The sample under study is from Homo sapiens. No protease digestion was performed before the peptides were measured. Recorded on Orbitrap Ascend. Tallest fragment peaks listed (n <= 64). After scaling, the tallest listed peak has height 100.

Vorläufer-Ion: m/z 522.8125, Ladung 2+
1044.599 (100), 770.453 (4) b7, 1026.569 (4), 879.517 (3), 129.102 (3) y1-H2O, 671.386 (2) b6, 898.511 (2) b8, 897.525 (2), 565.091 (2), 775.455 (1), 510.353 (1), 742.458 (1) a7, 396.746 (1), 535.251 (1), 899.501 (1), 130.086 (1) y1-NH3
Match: STQRVVVQK - strong, 90%
PTMs: none | Molecular formula: C44H81N15O14 | Calculated mass: 1043.6087 Da | Bonds covered: 3 of 8 | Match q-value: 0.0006 | Protein's organism: Homo sapiens | Residues whose order the peaks leave open: S1-V6